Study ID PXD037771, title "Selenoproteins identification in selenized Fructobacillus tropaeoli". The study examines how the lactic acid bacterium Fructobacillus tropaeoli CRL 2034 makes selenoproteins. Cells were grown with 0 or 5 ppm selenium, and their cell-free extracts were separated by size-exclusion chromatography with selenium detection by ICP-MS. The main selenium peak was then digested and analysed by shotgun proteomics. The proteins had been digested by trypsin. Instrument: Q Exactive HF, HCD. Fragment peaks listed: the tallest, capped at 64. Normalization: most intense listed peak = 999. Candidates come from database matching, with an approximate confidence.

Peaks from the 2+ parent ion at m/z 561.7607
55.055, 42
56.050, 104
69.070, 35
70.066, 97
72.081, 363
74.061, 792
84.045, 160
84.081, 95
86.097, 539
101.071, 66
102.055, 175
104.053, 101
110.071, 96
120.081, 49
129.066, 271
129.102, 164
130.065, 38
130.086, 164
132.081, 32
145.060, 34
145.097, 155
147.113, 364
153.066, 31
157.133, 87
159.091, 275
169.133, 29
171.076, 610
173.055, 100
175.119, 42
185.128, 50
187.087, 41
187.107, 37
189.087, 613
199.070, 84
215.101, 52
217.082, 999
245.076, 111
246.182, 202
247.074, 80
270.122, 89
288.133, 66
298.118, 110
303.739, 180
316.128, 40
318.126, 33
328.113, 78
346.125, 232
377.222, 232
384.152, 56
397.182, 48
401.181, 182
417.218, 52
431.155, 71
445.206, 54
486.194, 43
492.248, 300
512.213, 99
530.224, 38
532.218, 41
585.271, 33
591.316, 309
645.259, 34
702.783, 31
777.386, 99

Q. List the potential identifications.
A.
1. TDEWVDMVK	secure, 99%

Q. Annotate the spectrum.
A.
m/z 147.113: y1
m/z 246.182: y2
m/z 377.222: y3
m/z 492.248: y4
m/z 591.316: y5
m/z 217.082: b2
m/z 346.125: b3
m/z 129.102: y1-H2O
m/z 130.086: y1-NH3
m/z 445.206: y7-NH3^2
m/z 199.070: b2-H2O
m/z 328.113: b3-H2O
m/z 74.061: a1
m/z 189.087: a2
m/z 318.126: a3
m/z 187.107: int. VD-CO
m/z 215.101: int. VD
m/z 245.076: int. DE
m/z 247.074: int. DM
m/z 288.133: int. EW-CO
m/z 298.118: int. EW-H2O
m/z 316.128: int. EW
m/z 401.181: int. WVD
m/z 431.155: int. DEW
m/z 530.224: int. DEWV
m/z 72.081: immonium V
m/z 84.045: immonium E-H2O
m/z 84.081: immonium K-NH3
m/z 102.055: immonium E
m/z 104.053: immonium M
m/z 159.091: immonium W

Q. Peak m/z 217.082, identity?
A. Assignment for m/z 217.082: b2, i.e. the first 2 residues (TD), charge 1+.

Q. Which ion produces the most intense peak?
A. m/z: 217.082 | Ion: b2 | Description: the first 2 residues (TD), charge 1+

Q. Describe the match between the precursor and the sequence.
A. m/z (calc) = 561.7604; error = +0.5 ppm.

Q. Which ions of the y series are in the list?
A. y1, y2, y3, y4 and y5.